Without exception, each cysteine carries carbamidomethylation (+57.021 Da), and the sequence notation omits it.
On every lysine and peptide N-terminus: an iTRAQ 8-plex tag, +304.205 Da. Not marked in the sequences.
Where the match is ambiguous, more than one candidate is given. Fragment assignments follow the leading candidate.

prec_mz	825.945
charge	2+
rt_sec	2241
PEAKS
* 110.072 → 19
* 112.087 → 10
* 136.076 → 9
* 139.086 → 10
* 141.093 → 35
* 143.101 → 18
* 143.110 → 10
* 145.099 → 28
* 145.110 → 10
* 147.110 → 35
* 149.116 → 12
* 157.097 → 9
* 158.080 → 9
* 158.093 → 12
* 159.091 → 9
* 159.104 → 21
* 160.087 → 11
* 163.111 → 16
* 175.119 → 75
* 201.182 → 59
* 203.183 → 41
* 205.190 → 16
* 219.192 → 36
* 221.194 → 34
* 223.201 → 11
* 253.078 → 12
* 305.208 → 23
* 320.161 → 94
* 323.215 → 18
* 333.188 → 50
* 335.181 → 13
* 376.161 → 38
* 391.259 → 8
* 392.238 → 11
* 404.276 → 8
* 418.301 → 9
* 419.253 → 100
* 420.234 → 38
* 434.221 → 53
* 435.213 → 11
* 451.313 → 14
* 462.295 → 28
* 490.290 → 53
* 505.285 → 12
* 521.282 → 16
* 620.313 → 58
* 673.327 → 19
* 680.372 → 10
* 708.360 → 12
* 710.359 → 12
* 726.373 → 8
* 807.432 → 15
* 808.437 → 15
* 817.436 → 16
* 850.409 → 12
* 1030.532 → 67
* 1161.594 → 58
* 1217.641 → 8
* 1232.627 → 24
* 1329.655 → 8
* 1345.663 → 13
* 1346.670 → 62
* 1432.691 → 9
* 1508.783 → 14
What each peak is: b1 = 419.253; y1 = 175.119; y10 = 1161.594; y3 = 434.221; b2 = 490.290; a2 = 462.295; y11 = 1232.627; parent-17^2+ = 817.436; y1-17 = 158.093; y7 = 850.409; R-17 immonium = 112.087; a1 = 391.259
Top hit: NAPTLSLTDQMR 90%
Calculated mass: 1649.8714 Da | Matched intensity: 28% | Bonds covered: 5 of 11 | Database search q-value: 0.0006 | From protein: Heparan sulfate 2-O-sulfotransferase 1 (C7M84_021820, A0A3R7LP48) | Protein's organism: Penaeus vannamei | Measured neutral mass: 1649.875 Da | Residues whose order the peaks leave open: P3-L5, S6-D9, Q10-M11

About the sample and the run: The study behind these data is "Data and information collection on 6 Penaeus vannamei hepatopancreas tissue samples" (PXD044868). Species sampled: Penaeus vannamei. The sample: material: hepatopancreas; treatment: white spot syndrome virus infection; time: 12 h post infection. Protease for the digest: trypsin. The experiment used Q Exactive HF as its mass spectrometer.